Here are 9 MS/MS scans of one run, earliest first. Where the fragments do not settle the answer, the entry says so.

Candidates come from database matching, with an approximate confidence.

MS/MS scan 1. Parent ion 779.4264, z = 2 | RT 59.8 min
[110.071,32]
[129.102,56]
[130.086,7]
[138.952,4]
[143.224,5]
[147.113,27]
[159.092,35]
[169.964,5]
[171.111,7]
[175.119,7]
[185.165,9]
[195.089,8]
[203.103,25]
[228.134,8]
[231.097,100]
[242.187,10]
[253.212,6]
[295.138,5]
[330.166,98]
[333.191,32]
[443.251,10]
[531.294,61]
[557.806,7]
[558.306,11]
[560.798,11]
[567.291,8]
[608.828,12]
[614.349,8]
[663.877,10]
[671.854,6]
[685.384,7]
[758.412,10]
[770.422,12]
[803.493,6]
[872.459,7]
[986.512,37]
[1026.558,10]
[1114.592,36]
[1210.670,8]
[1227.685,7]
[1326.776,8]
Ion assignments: y1 = 147.113, y2 = 333.191, y4 = 531.294, y6 = 758.412, y7 = 872.459, y8 = 986.512, y9 = 1114.592, y9++ = 557.806, y10 = 1227.685, y10++ = 614.349, y11 = 1326.776, y11++ = 663.877, b2 = 231.097, b3 = 330.166, b4 = 443.251, b6 = 685.384, b9 = 1026.558, y1-H2O = 129.102, y1-NH3 = 130.086, y10-NH3 = 1210.670, a2 = 203.103, prec-NH3++ = 770.422, internal NL = 228.134, internal IK = 242.187, imm. W = 159.092, y9++ M+1 = 558.306
Proposed sequence: TEVIKNNLNPTWK via the M+1 peak
Estimated confidence: 99%
Modified residues: none
Formula: C70H113N19O21
Protein match: Copine-3 (NEMVEDRAFT_v1g168144, A7S9X6)
Taxon: Nematostella vectensis
Observed mass: 1556.838 Da (M+1 peak)

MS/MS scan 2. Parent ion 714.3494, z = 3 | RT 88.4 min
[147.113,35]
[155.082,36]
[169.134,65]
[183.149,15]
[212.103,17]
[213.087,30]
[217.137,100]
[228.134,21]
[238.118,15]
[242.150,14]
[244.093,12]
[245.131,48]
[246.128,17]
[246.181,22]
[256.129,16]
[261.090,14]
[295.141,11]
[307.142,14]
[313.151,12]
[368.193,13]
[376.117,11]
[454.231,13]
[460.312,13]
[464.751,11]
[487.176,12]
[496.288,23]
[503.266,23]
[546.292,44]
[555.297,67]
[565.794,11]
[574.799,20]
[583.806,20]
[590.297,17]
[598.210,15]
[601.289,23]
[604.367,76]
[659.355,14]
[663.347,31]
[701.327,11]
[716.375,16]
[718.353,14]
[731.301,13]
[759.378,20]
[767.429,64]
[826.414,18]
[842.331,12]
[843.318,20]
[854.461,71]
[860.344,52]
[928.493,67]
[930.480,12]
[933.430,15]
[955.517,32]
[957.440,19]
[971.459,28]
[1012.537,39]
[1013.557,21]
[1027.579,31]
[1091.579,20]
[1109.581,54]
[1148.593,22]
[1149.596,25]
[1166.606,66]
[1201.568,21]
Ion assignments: y1 = 147.113, y2 = 246.181, y4 = 460.312, y6 = 604.367, y7 = 767.429, y8 = 854.461, y9 = 955.517, y10 = 1012.537, y11 = 1109.581, y11++ = 555.297, y12 = 1166.606, y12++ = 583.806, b2 = 245.131, b7 = 731.301, b8 = 860.344, y11-H2O = 1091.579, y11-H2O++ = 546.292, y12-H2O = 1148.593, y12-H2O++ = 574.799, b8-H2O = 842.331, b8-NH3 = 843.318, a2 = 217.137, internal GP = 155.082, internal GPG = 212.103, internal PGT-H2O = 238.118, internal NE = 244.093, internal PGT = 256.129, internal ME = 261.090, internal GPGT = 313.151, internal MED = 376.117, y12-H2O M+1 = 1149.596
Proposed sequence: IMEDAGNELGPGTSYGSTLVK via the M+2 peak
Estimated confidence: 99%
Modified residues: none
Formula: C91H147N23O34S
Protein match: Endophilin-B1 (NEMVEDRAFT_v1g169360, A7SDK8)
Taxon: Nematostella vectensis
Observed mass: 2140.026 Da (M+2 peak)

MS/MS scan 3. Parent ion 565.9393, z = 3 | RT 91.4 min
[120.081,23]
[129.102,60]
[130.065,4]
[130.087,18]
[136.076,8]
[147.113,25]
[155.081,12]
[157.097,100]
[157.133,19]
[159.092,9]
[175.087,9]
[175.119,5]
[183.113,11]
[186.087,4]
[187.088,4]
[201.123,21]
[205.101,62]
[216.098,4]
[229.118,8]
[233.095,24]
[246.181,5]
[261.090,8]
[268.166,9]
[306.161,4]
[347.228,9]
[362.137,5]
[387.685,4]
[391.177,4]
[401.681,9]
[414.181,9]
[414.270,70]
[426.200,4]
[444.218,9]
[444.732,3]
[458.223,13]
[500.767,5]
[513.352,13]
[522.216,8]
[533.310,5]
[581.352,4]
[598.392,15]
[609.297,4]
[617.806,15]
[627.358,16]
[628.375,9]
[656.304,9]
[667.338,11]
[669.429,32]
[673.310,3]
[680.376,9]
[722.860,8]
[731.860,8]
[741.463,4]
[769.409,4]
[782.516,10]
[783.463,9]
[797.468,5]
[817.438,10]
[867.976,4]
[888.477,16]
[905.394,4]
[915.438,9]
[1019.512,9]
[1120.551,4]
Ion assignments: y1 = 147.113, y2 = 246.181, y3 = 347.228, y4 = 533.310, y5 = 680.376, y6 = 817.438, y7 = 888.477, y8 = 1019.512, y9 = 1120.551, y10++ = 617.806, y11++ = 667.338, y12++ = 731.860, b2 = 233.095, b3 = 362.137, y1-H2O = 129.102, y1-NH3 = 130.087, y10-NH3++ = 609.297, y12-H2O++ = 722.860, a2 = 205.101, imm. F = 120.081, imm. W = 159.092
Proposed sequence: TMEVNTMAHFWTVK via the M+1 peak
Estimated confidence: 99%
Modified residues: none
Formula: C76H115N19O21S2
Observed mass: 1694.796 Da (M+1 peak)

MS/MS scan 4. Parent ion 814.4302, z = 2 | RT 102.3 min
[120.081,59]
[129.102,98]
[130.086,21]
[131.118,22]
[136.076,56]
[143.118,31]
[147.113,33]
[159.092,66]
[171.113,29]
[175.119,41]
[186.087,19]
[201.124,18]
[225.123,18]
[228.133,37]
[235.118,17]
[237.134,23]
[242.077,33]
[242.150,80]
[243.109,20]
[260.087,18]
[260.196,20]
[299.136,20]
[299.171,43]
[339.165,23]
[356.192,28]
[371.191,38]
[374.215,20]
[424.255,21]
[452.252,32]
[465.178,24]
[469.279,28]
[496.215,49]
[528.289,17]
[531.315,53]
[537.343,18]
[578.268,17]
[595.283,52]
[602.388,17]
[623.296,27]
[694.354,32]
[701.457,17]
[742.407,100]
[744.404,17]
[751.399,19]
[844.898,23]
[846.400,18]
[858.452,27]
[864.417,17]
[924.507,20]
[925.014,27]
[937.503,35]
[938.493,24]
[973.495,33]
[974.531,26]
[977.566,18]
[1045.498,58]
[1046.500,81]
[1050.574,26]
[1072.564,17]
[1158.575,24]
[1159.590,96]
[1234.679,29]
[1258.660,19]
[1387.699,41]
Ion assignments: y1 = 147.113, y2 = 260.196, y5 = 531.315, y7 = 742.407, y10 = 1045.498, y11 = 1158.575, b2 = 171.113, b5 = 469.279, y1-H2O = 129.102, y1-NH3 = 130.086, b5-NH3 = 452.252, a2 = 143.118, internal AIG = 242.150, internal NPS = 299.136, internal LNA = 299.171, internal NAIG = 356.192, y10 M+1 = 1046.500
Proposed sequence: GLLNAIGMDPNPSSIK via the M+1 peak
Estimated confidence: 90%
Modified residues: none
Formula: C70H119N19O23S
Protein match: Diphosphomevalonate decarboxylase (NEMVEDRAFT_v1g118942, A7SHV3)
Taxon: Nematostella vectensis
Observed mass: 1626.846 Da (M+1 peak)

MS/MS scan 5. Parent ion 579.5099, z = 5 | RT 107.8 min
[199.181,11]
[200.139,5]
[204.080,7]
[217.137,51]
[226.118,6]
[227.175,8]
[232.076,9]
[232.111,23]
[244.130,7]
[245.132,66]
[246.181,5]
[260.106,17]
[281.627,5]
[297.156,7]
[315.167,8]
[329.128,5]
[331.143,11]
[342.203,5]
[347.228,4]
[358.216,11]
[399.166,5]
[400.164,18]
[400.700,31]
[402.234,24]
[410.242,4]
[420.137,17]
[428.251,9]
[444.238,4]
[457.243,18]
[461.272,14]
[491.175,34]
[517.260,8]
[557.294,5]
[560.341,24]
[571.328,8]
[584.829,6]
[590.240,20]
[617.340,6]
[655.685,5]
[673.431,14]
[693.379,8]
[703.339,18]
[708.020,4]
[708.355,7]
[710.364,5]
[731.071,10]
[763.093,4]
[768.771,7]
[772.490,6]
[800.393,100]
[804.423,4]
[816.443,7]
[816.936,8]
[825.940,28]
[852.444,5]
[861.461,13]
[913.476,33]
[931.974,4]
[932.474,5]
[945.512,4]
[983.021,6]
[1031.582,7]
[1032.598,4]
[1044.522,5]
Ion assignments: y2 = 246.181, y3 = 347.228, y4 = 461.272, y5 = 560.341, y6 = 673.431, y7 = 772.490, y9 = 1031.582, y10++ = 584.829, y14++ = 825.940, y15++ = 861.461, y16+++ = 617.340, y17++ = 983.021, y17+++ = 655.685, y18+++ = 693.379, y19+++ = 731.071, y20+++ = 768.771, b2 = 260.106, b3 = 420.137, b4 = 491.175, b5 = 590.240, b9 = 1044.522, b16++ = 931.974, b18+++ = 708.020, y14-H2O++ = 816.936, a2 = 232.111, internal DKA = 315.167, internal C[+57.0215]AV = 331.143, internal LLD = 342.203, internal LDKA = 428.251, b18+++ M+1 = 708.355, b16++ M+1 = 932.474
Proposed sequence: [+57.0215]-MAC[+57.0215]AVLLLDKAPTFHHMQVLVNTVK
Estimated confidence: 70%
Next best: none of these - 30%
Observed mass: 2892.513 Da

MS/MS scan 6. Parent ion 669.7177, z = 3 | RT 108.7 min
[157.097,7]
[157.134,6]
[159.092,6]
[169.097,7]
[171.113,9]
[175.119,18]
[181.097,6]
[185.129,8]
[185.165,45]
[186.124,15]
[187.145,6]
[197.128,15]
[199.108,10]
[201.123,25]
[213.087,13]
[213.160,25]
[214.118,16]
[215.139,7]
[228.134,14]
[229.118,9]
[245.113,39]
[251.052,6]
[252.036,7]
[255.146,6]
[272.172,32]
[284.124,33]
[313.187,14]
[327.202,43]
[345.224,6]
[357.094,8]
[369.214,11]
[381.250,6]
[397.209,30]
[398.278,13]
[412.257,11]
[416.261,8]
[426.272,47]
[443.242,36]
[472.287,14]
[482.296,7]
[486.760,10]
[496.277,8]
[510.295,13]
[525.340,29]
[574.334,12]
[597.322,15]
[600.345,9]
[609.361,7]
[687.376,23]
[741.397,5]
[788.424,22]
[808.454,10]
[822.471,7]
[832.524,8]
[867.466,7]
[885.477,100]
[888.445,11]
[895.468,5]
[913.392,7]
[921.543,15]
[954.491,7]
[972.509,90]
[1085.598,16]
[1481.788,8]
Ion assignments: y1 = 175.119, y2 = 272.172, y4 = 472.287, y5 = 600.345, y6 = 687.376, y7 = 788.424, y8 = 885.477, y8++ = 443.242, y9 = 972.509, y9++ = 486.760, y10 = 1085.598, y14 = 1481.788, y14++ = 741.397, b2 = 213.160, b3 = 327.202, b4 = 426.272, b5 = 525.340, b8 = 808.454, b9 = 921.543, y2-NH3 = 255.146, y4-NH3++ = 228.134, y8-H2O = 867.466, y9-H2O = 954.491, a2 = 185.165, a4 = 398.278, internal PA = 169.097, internal PT-CO = 171.113, internal PT-H2O = 181.097, internal NV-CO = 186.124, internal VP = 197.128, internal PT = 199.108, internal IS = 201.123, internal NV = 214.118, internal DL = 229.118, internal PAD = 284.124, internal NVV = 313.187, internal PADL = 397.209, internal PADLI = 510.295, internal PADLIS = 597.322
Proposed sequence: VINVVPADLISPTSQSIPR via the M+1 peak
Estimated confidence: 99%
Modified residues: none
Formula: C89H152N24O28
Protein match: Uncharacterized protein (NEMVEDRAFT_v1g204606, A7RZU7)
Taxon: Nematostella vectensis
Observed mass: 2006.131 Da (M+1 peak)

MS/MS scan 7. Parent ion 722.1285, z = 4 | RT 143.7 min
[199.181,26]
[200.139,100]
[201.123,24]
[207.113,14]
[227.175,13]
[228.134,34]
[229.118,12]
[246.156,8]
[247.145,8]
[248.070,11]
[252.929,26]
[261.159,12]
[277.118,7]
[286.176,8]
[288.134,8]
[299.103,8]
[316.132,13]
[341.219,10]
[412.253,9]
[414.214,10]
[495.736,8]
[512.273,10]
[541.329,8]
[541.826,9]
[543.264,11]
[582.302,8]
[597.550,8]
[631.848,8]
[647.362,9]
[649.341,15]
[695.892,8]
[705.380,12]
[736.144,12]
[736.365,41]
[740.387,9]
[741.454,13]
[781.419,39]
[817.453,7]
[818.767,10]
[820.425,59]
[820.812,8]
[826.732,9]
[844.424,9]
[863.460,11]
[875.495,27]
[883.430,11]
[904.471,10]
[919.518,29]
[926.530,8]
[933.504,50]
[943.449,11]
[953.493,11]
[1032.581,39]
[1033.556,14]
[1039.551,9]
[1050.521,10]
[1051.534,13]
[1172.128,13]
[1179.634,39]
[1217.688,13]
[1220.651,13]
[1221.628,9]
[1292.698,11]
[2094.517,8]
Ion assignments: y6 = 705.380, y7 = 820.425, y8 = 933.504, y9 = 1032.581, y10 = 1179.634, y11 = 1292.698, y20+++ = 781.419, b2 = 228.134, b3 = 414.214, b4 = 543.264, b14-H2O++ = 844.424, a2 = 200.139
Proposed sequence: NLWEPYYKDAQAIIFVIDSSDKLR via the M+1 peak
Estimated confidence: 90%
Modified residues: none
Formula: C134H202N32O39
Protein match: ADP-ribosylation factor-like protein 6 (NEMVEDRAFT_v1g216064, A7SR08)
Taxon: Nematostella vectensis
Observed mass: 2884.485 Da (M+1 peak)

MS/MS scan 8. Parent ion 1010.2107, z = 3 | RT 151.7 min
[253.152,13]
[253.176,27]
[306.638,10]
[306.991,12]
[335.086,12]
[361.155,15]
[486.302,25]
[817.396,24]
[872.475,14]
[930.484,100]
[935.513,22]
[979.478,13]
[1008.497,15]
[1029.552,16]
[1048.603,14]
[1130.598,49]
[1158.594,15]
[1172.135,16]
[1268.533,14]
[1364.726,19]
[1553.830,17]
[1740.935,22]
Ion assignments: y4 = 486.302, y7 = 817.396, y8 = 930.484, y9 = 1029.552, y10 = 1130.598, y16 = 1740.935, y25++ = 1364.726, b11 = 1158.594, internal C[+57.0215]SI = 361.155
Proposed sequence: GQLDTAVC[+57.0215]SILKPITGELTVIESDTPIR via the M+2 peak
Estimated confidence: 90%
Modified residues: carbamidomethylation on C8
Formula: C131H224N34O45S
Protein match: Vacuolar protein sorting-associated protein 26C (NEMVEDRAFT_v1g167750, A7S8I4)
Taxon: Nematostella vectensis
Observed mass: 3027.610 Da (M+2 peak)

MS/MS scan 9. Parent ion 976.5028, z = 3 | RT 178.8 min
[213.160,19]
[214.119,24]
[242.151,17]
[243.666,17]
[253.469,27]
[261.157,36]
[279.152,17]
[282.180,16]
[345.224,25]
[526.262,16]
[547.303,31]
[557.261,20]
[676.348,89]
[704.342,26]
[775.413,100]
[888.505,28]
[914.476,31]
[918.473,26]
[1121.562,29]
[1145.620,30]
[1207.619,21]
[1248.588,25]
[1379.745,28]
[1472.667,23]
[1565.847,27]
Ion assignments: y3 = 345.224, y5 = 547.303, y6 = 676.348, y7 = 775.413, y8 = 888.505, y11 = 1145.620, y13 = 1379.745, b2 = 242.151, b6 = 704.342, b8 = 918.473, b11 = 1248.588, internal LV = 213.160
Proposed sequence: LQGNQYTIQSDIWSFGLSLVEMAIGR via the M+1 peak
Estimated confidence: 90%
Modified residues: none
Formula: C131H204N34O40S
Protein match: mitogen-activated protein kinase kinase (NEMVEDRAFT_v1g91949, A7RSF4)
Taxon: Nematostella vectensis
Observed mass: 2926.487 Da (M+1 peak)

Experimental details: The sample derives from Nematostella vectensis. Protein cleavage by trypsin. Fragmentation was carried out by HCD, with Q Exactive as the instrument.